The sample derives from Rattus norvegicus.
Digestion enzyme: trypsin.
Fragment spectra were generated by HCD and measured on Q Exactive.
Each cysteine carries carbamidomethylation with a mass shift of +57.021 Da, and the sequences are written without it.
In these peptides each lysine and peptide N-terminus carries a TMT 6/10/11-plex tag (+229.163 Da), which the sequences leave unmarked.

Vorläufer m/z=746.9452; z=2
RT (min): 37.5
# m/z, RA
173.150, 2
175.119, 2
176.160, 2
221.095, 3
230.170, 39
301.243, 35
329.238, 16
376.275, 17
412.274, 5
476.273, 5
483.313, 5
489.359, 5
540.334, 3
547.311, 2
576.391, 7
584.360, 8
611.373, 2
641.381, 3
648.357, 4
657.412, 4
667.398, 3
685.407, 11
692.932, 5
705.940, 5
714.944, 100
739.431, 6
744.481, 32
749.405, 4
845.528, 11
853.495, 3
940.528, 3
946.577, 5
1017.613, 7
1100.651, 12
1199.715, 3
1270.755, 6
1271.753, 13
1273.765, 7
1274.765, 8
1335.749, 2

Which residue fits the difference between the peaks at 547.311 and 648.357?
The two peaks differ by 101.046; this matches threonine (T), residue mass 101.048.

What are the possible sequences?
VM(ox)ATTPASLK
Confidence: 99%

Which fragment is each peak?
714.94 -> p-CH4SO++ | 230.17 -> intact tag | 301.24 -> a1+ | 744.48 -> y5+ | 376.28 -> y1+ | 329.24 -> b1+ | 1100.65 -> y9-CH4SO+ | 845.53 -> y6+ | 685.41 -> b5-CH4SO+ | 584.36 -> b4-CH4SO+ | 576.39 -> y3+ | 1017.61 -> y8+ | 412.27 -> b2-CH4SO+ | 946.58 -> y7+ | 489.36 -> y2+ | 483.31 -> b3-CH4SO+ | 476.27 -> b2+ | 749.41 -> b5+ | 648.36 -> b4+ | 940.53 -> b8-CH4SO+ | 853.50 -> b7-CH4SO+ | 547.31 -> b3+

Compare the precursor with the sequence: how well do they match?
From the calculated m/z, 746.9441, an error of +1.5 ppm follows.

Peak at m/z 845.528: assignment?
What appears at m/z 845.528 is y6+, namely the last 6 residues (TPASLK), charge 1+.